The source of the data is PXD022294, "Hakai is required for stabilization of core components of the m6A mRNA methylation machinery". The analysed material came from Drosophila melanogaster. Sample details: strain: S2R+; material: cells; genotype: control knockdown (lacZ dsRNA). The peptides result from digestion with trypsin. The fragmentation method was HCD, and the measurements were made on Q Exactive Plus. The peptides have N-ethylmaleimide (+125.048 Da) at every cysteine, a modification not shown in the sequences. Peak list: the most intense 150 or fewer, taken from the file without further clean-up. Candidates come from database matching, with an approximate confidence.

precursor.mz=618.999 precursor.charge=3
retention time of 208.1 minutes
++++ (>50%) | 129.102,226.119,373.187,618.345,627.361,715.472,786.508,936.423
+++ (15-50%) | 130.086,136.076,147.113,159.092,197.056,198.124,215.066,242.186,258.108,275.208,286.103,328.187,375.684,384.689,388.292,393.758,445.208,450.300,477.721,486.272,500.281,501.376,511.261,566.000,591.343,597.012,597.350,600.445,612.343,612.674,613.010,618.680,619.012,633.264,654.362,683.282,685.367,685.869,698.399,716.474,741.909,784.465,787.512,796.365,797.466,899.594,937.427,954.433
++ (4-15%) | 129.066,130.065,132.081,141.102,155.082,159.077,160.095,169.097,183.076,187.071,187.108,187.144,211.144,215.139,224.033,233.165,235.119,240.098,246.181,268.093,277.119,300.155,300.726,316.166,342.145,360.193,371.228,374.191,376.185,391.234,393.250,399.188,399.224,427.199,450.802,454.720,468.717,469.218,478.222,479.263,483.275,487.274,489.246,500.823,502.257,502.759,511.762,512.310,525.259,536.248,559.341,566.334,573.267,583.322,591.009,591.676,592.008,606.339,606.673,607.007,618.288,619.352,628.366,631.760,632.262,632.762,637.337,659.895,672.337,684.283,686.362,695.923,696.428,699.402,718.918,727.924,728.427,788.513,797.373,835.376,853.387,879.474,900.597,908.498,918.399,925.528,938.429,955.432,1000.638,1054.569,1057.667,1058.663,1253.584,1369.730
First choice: [+26.0157]-AQFLPAFEQVAPHFVK 90%
Cleavages seen: 14 of 15 | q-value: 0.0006 | Protein's organism: Drosophila melanogaster | Residues whose order the peaks leave open: P12-H13
Fragment matches: 129.102 is y1-H2O, 130.086 is y1-NH3, 147.113 is y1, 198.124 is a2, 226.119 is b2, 246.181 is y2, 316.166 is internal-PAF, 373.187 is b3, 374.191 is b3 M+1, 393.250 is y3, 445.208 is internal-PAFE, 486.272 is b4, 487.274 is b4 M+1, 573.267 is internal-PAFEQ, 583.322 is b5, 627.361 is y5, 628.366 is y5 M+1, 637.337 is b6-NH3, 654.362 is b6, 672.337 is internal-PAFEQV, 685.367 is y12++, 685.869 is y12++ M+1, 698.399 is y6, 699.402 is y6 M+1, 741.909 is y13++, 797.466 is y7, 879.474 is y15++, 908.498 is y8-NH3, 925.528 is y8, 1054.569 is y9, 1369.730 is y12